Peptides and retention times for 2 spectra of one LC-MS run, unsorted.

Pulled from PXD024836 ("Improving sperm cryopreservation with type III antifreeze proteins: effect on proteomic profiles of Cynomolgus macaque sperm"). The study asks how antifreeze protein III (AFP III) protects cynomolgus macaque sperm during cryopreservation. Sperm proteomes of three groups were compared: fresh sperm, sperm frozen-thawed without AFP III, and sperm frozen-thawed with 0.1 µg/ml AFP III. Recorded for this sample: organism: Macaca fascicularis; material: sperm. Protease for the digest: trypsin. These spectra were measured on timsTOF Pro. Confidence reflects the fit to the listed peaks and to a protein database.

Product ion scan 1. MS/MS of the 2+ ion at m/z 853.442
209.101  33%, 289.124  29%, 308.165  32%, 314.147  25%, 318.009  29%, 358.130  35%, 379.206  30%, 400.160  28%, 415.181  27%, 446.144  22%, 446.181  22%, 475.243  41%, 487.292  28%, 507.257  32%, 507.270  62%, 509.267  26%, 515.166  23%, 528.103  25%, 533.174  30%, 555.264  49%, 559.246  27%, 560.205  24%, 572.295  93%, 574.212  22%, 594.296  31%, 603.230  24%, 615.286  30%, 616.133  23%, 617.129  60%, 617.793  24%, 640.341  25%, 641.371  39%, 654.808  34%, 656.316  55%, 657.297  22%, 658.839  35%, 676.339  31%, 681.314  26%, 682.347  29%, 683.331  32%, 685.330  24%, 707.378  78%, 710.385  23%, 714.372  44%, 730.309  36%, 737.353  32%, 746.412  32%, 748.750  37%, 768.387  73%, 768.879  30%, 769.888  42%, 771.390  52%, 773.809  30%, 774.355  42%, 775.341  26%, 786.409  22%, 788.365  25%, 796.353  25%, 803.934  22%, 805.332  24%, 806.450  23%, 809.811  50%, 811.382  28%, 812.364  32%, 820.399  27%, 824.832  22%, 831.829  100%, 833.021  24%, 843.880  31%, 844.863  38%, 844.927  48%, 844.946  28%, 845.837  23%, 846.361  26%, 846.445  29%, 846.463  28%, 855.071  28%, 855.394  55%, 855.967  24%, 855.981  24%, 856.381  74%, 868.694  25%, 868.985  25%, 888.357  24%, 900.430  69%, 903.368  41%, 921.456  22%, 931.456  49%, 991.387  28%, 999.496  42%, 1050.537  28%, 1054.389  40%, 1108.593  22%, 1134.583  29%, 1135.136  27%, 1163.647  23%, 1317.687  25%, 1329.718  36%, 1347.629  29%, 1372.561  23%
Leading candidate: VAHAQSLVEAQPNVDK - high
Annotated peaks: 572.295 = y5+, 707.378 = b7+, 768.387 = y14++, 900.430 = y8+, 507.270 = b5+, 771.390 = y7+, 555.264 = y5-NH3+, 844.927 = prec-NH3++, 714.372 = b14-NH3++, 999.496 = y9+, 475.243 = y4+, 308.165 = b3+, 683.331 = y6-NH3+, 594.296 = b6+, 379.206 = b4+, 682.347 = y6-H2O+, 1134.583 = b11+, 806.450 = b8+
Eluted at 35.5 min

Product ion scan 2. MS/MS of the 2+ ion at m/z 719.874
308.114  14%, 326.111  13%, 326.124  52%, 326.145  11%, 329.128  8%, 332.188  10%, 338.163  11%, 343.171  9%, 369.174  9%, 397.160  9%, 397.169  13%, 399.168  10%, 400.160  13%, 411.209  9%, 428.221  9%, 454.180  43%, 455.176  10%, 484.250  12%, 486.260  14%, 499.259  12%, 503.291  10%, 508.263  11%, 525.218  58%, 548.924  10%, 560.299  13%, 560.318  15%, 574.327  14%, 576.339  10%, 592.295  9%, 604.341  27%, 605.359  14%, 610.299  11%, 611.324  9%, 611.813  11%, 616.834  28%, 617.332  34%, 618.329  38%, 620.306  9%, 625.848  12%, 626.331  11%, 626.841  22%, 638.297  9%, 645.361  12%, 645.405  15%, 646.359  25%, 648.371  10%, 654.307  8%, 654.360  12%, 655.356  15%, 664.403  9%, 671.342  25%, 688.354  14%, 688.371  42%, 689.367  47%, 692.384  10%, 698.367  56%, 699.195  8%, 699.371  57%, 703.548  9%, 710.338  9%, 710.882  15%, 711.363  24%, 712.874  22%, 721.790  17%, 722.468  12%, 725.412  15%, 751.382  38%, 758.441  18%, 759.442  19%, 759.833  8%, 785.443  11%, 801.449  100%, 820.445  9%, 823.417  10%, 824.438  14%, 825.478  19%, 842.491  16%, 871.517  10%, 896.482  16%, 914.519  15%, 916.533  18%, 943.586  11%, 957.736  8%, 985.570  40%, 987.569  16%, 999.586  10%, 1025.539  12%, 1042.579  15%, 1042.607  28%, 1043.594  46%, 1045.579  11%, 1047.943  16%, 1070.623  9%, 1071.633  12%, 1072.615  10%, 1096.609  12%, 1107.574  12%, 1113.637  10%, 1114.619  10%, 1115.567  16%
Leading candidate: MGHAGAIIAGGK(carb)GGAK - fairly high
Annotated peaks: 801.449 = y9+, 525.218 = b6+, 326.124 = b3+, 454.180 = b5+, 688.371 = y8+, 985.570 = y11+, 751.382 = b8+, 617.332 = y7+, 1042.607 = y12+, 671.342 = y8-NH3+, 711.363 = prec-NH3++, 710.882 = prec-H2O++, 560.318 = y6+, 914.519 = y10+, 486.260 = y5-NH3+, 308.114 = b3-H2O+, 397.169 = b4+, 625.848 = y14++, 1107.574 = b12+, 1096.609 = y13-NH3+, 654.360 = y15++, 332.188 = y4+, 503.291 = y5+, 1113.637 = y13+, 620.306 = b7-H2O+, 343.171 = int. GGK(carb)G, 638.297 = b7+
Eluted at 8.2 min